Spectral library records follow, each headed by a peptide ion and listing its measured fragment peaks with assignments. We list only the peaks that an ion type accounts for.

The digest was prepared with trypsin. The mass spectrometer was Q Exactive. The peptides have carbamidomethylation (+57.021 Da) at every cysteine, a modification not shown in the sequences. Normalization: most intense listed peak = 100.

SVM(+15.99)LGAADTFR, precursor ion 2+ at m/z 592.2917
Mz=143.118; abundance=10; assignment=internal-LG-CO / Mz=159.112; abundance=37; assignment=a2+ / Mz=171.112; abundance=21; assignment=internal-LG / Mz=175.118; abundance=20; assignment=y1+ / Mz=187.107; abundance=18; assignment=b2+ / Mz=233.131; abundance=38; assignment=internal-M(+15.99)L-CO / Mz=261.126; abundance=15; assignment=internal-M(+15.99)L / Mz=270.143; abundance=3; assignment=b3-CH4SO+ /
Mz=334.142; abundance=39; assignment=b3+ / Mz=423.234; abundance=52; assignment=y3+ / Mz=538.262; abundance=30; assignment=y4+ / Mz=609.298; abundance=23; assignment=y5+ / Mz=680.333; abundance=21; assignment=y6+ / Mz=737.355; abundance=100; assignment=y7+ / Mz=850.438; abundance=43; assignment=y8+ / Mz=933.476; abundance=19; assignment=y9-CH4SO+ /
Mz=997.473; abundance=17; assignment=y9+
ID confidence: 0.99